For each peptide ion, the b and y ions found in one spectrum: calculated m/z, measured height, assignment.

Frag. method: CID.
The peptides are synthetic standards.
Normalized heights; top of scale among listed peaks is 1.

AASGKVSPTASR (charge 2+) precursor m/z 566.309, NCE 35
mass=175.119;height=0.010 [y1]
mass=230.114;height=0.010 [b3]
mass=262.151;height=0.020 [y2]
mass=287.135;height=0.020 [b4]
mass=333.188;height=0.010 [y3]
mass=415.230;height=0.120 [b5]
mass=423.246;height=0.090 [y8^2+]
mass=434.236;height=0.020 [y4]
mass=451.756;height=0.090 [y9^2+]
mass=479.254;height=0.020 [b11^2+]
mass=495.272;height=0.410 [y10^2+]
mass=514.298;height=0.270 [b6]
mass=531.289;height=0.450 [y5]
mass=601.330;height=0.120 [b7]
mass=618.321;height=1.000 [y6]
mass=717.389;height=0.950 [y7]
mass=845.484;height=0.060 [y8]
mass=870.468;height=0.020 [b10]
mass=902.505;height=0.050 [y9]
mass=957.500;height=0.020 [b11]
mass=989.537;height=0.040 [y10]

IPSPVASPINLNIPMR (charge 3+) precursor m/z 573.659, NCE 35
mass=175.119;height=0.040 [y1]
mass=202.110;height=0.020 [y3^2+]
mass=211.144;height=0.020 [b2]
mass=258.652;height=0.020 [y4^2+]
mass=298.176;height=0.040 [b3]
mass=306.159;height=0.030 [y2]
mass=315.673;height=0.030 [y5^2+]
mass=372.215;height=0.100 [y6^2+]
mass=403.212;height=1.000 [y3]
mass=429.237;height=0.240 [y7^2+]
mass=485.779;height=0.110 [y8^2+]
mass=494.297;height=0.180 [b5]
mass=516.296;height=0.370 [y4]
mass=534.305;height=0.070 [y9^2+]
mass=565.334;height=0.180 [b6]
mass=613.340;height=0.080 [y11^2+]
mass=630.339;height=0.840 [y5]
mass=652.366;height=0.050 [b7]
mass=711.400;height=0.020 [y13^2+]
mass=743.423;height=0.170 [y6]
mass=749.419;height=0.110 [b8]
mass=754.916;height=0.030 [y14^2+]
mass=803.443;height=0.160 [y15^2+]
mass=857.466;height=0.180 [y7]
mass=862.503;height=0.130 [b9]
mass=970.550;height=0.060 [y8]
mass=976.546;height=0.100 [b10]
mass=1089.630;height=0.020 [b11]
mass=1203.673;height=0.020 [b12]

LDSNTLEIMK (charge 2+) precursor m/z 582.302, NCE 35
mass=229.118;height=0.243 [b2]
mass=278.153;height=0.135 [y2]
mass=316.150;height=0.054 [b3]
mass=391.237;height=0.189 [y3]
mass=430.193;height=0.027 [b4]
mass=468.247;height=0.081 [y8^2+]
mass=520.280;height=0.243 [y4]
mass=525.760;height=0.081 [y9^2+]
mass=531.241;height=0.108 [b5]
mass=633.364;height=0.270 [y5]
mass=644.325;height=0.108 [b6]
mass=734.412;height=0.216 [y6]
mass=773.368;height=0.081 [b7]
mass=848.455;height=0.162 [y7]
mass=886.452;height=0.108 [b8]
mass=935.487;height=1.000 [y8]
mass=1017.492;height=0.135 [b9]
mass=1050.514;height=0.162 [y9]

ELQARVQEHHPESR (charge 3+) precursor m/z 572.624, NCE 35
mass=175.119;height=0.027 [y1]
mass=244.627;height=0.027 [y4^2+]
mass=262.151;height=0.384 [y2]
mass=313.156;height=0.205 [y5^2+]
mass=381.686;height=0.233 [y6^2+]
mass=391.194;height=0.027 [y3]
mass=446.207;height=0.014 [y7^2+]
mass=488.246;height=1.000 [y4]
mass=510.236;height=0.027 [y8^2+]
mass=546.283;height=0.274 [b9^2+]
mass=559.771;height=0.055 [y9^2+]
mass=598.331;height=0.041 [b5]
mass=614.813;height=0.370 [b10^2+]
mass=625.305;height=0.219 [y5]
mass=637.821;height=0.014 [y10^2+]
mass=663.339;height=0.041 [b11^2+]
mass=673.340;height=0.192 [y11^2+]
mass=697.399;height=0.027 [b6]
mass=727.860;height=0.726 [b12^2+]
mass=737.369;height=0.343 [y12^2+]
mass=762.364;height=0.055 [y6]
mass=771.376;height=0.041 [b13^2+]
mass=793.911;height=0.027 [y13^2+]
mass=825.458;height=0.041 [b7]
mass=891.407;height=0.014 [y7]
mass=954.500;height=0.178 [b8]
mass=1091.559;height=0.233 [b9]

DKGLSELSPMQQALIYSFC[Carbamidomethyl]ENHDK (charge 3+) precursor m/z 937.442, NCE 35
mass=321.646;height=0.020 [y5^2+]
mass=399.199;height=0.020 [y3]
mass=414.235;height=0.030 [b4]
mass=475.195;height=0.030 [y7^2+]
mass=501.267;height=0.030 [b5]
mass=513.242;height=0.040 [y4]
mass=518.711;height=0.030 [y8^2+]
mass=593.792;height=0.040 [b11^2+]
mass=600.243;height=0.070 [y9^2+]
mass=630.309;height=0.050 [b6]
mass=642.284;height=0.050 [y5]
mass=656.785;height=0.040 [y10^2+]
mass=657.822;height=0.060 [b12^2+]
mass=693.340;height=0.170 [b13^2+]
mass=713.327;height=0.040 [y11^2+]
mass=743.393;height=0.200 [b7]
mass=748.846;height=0.030 [y12^2+]
mass=749.882;height=0.060 [b14^2+]
mass=802.315;height=0.170 [y6]
mass=806.424;height=0.070 [b15^2+]
mass=812.875;height=0.080 [y13^2+]
mass=830.425;height=0.200 [b8]
mass=876.904;height=0.040 [y14^2+]
mass=887.956;height=0.060 [b16^2+]
mass=927.478;height=0.280 [b9]
mass=949.383;height=0.110 [y7]
mass=990.951;height=0.400 [y16^2+]
mass=1005.006;height=0.010 [b18^2+]
mass=1034.467;height=0.420 [y17^2+]
mass=1036.415;height=0.420 [y8]
mass=1058.519;height=0.040 [b10]
mass=1085.021;height=0.020 [b19^2+]
mass=1091.009;height=0.220 [y18^2+]
mass=1149.543;height=0.030 [b20^2+]
mass=1155.530;height=0.130 [y19^2+]
mass=1186.577;height=0.040 [b11]
mass=1199.046;height=0.090 [y20^2+]
mass=1199.479;height=1.000 [y9]
mass=1206.564;height=0.040 [b21^2+]
mass=1255.588;height=0.060 [y21^2+]
mass=1275.094;height=0.020 [b22^2+]
mass=1284.099;height=0.290 [y22^2+]
mass=1312.563;height=0.200 [y10]
mass=1314.636;height=0.110 [b12]
mass=1332.607;height=0.060 [b23^2+]
mass=1385.673;height=0.030 [b13]
mass=1425.647;height=0.060 [y11]
mass=1496.684;height=0.040 [y12]
mass=1498.757;height=0.060 [b14]
mass=1611.841;height=0.030 [b15]
mass=1624.742;height=0.010 [y13]

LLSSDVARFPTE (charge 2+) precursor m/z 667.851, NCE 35
mass=227.175;height=0.090 [b2]
mass=249.108;height=0.030 [y2]
mass=314.207;height=0.050 [b3]
mass=346.161;height=0.390 [y3]
mass=467.735;height=0.010 [y8^2+]
mass=493.229;height=0.600 [y4]
mass=495.274;height=0.040 [b9^2+]
mass=516.266;height=0.110 [b5]
mass=543.801;height=0.160 [b10^2+]
mass=554.767;height=0.260 [y10^2+]
mass=594.325;height=0.460 [b11^2+]
mass=611.309;height=0.050 [y11^2+]
mass=615.335;height=0.190 [b6]
mass=649.330;height=0.420 [y5]
mass=686.372;height=0.090 [b7]
mass=720.367;height=0.550 [y6]
mass=819.436;height=0.230 [y7]
mass=842.473;height=0.760 [b8]
mass=934.463;height=0.120 [y8]
mass=989.541;height=1.000 [b9]
mass=1021.495;height=0.110 [y9]
mass=1108.527;height=0.530 [y10]
mass=1187.642;height=0.040 [b11]

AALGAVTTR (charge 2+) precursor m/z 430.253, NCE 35
mass=143.081;height=0.050 [b2]
mass=175.119;height=0.040 [y1]
mass=256.166;height=0.140 [b3]
mass=274.164;height=0.010 [y5^2+]
mass=276.167;height=0.090 [y2]
mass=313.187;height=0.100 [b4]
mass=359.216;height=1.000 [y7^2+]
mass=377.214;height=0.320 [y3]
mass=384.224;height=0.280 [b5]
mass=394.735;height=0.060 [y8^2+]
mass=476.283;height=0.440 [y4]
mass=483.293;height=0.190 [b6]
mass=547.320;height=0.210 [y5]
mass=584.340;height=0.050 [b7]
mass=604.341;height=0.680 [y6]
mass=685.388;height=0.020 [b8]
mass=717.425;height=0.240 [y7]

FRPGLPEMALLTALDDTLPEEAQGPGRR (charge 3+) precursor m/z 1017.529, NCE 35
mass=304.177;height=0.040 [b2]
mass=371.209;height=0.090 [y7^2+]
mass=399.219;height=0.020 [b7^2+]
mass=401.230;height=0.020 [b3]
mass=435.731;height=0.160 [y8^2+]
mass=458.251;height=0.020 [b4]
mass=485.294;height=0.020 [y4]
mass=500.258;height=0.020 [b9^2+]
mass=542.316;height=0.050 [y5]
mass=548.778;height=0.200 [y10^2+]
mass=556.800;height=0.030 [b10^2+]
mass=571.335;height=0.040 [b5]
mass=605.320;height=0.070 [y11^2+]
mass=613.342;height=0.060 [b11^2+]
mass=655.844;height=0.620 [y12^2+]
mass=663.866;height=0.040 [b12^2+]
mass=668.388;height=0.030 [b6]
mass=670.374;height=0.020 [y6]
mass=699.384;height=0.050 [b13^2+]
mass=713.358;height=0.800 [y13^2+]
mass=741.411;height=0.080 [y7]
mass=755.926;height=0.040 [b14^2+]
mass=770.871;height=0.060 [y14^2+]
mass=797.430;height=0.080 [b7]
mass=813.440;height=0.070 [b15^2+]
mass=827.413;height=0.080 [y15^2+]
mass=862.932;height=0.050 [y16^2+]
mass=870.454;height=0.060 [y8]
mass=870.953;height=0.090 [b16^2+]
mass=913.456;height=0.100 [y17^2+]
mass=921.477;height=0.120 [b17^2+]
mass=928.471;height=0.110 [b8]
mass=969.998;height=0.190 [y18^2+]
mass=978.019;height=0.120 [b18^2+]
mass=999.508;height=0.390 [b9]
mass=1026.545;height=0.040 [b19^2+]
mass=1062.058;height=0.060 [y20^2+]
mass=1091.067;height=0.070 [b20^2+]
mass=1096.549;height=0.150 [y10]
mass=1112.592;height=0.090 [b10]
mass=1127.578;height=0.150 [y21^2+]
mass=1155.588;height=0.080 [b21^2+]
mass=1191.106;height=0.030 [b22^2+]
mass=1192.100;height=0.110 [y22^2+]
mass=1209.633;height=0.090 [y11]
mass=1225.676;height=0.150 [b11]
mass=1240.626;height=0.300 [y23^2+]
mass=1255.136;height=0.030 [b23^2+]
mass=1283.646;height=0.050 [b24^2+]
mass=1297.168;height=0.060 [y24^2+]
mass=1310.681;height=0.130 [y12]
mass=1325.679;height=0.110 [y25^2+]
mass=1326.724;height=0.100 [b12]
mass=1360.684;height=0.020 [b26^2+]
mass=1374.205;height=1.000 [y26^2+]
mass=1397.761;height=0.100 [b13]
mass=1425.708;height=0.130 [y13]
mass=1438.734;height=0.200 [b27^2+]
mass=1510.845;height=0.040 [b14]
mass=1540.735;height=0.020 [y14]
mass=1625.872;height=0.290 [b15]
mass=1653.819;height=0.010 [y15]
mass=1740.899;height=0.280 [b16]
mass=1841.947;height=0.020 [b17]
mass=1955.031;height=0.030 [b18]